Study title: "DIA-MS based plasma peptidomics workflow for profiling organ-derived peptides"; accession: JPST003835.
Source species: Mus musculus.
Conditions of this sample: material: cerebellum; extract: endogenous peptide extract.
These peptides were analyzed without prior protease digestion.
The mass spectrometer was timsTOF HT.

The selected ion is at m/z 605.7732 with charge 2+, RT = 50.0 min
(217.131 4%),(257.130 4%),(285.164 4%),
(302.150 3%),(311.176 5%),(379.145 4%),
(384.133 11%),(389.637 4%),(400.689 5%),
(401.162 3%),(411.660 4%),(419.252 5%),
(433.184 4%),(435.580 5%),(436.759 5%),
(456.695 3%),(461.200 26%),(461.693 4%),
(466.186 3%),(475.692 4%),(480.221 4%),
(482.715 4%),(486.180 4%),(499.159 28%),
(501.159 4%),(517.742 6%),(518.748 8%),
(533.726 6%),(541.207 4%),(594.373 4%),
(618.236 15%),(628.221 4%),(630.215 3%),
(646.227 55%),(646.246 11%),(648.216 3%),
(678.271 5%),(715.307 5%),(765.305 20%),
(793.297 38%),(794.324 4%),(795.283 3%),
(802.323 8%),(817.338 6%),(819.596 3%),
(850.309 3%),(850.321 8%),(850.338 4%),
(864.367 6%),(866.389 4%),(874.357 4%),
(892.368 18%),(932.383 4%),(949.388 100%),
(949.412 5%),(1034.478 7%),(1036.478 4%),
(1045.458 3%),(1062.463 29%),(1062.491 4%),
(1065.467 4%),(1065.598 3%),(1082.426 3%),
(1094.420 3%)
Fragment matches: 384.13: b3 +DMH | 499.16: b4 +D | 646.23: b5 +F | 793.30: b6 +F | 892.37: b7 +V | 949.39: b8 +G | 1062.46: b9 +L | 628.22: b5-H2O | 874.36: b7-H2O | 466.19: b8-H2O(2+) | 618.24: a5 | 765.31: a6 | 864.37: a7 | 1034.48: a9
Best match: DMHDFFVGLM-(amid)
How sure: 99%
Elemental formula: C55H79N13O14S2
Calculated monoisotopic mass: 1209.5311 Da
Precursor mass error: +0.6 ppm
Organism: Mus musculus
Observed mass: 1209.532 Da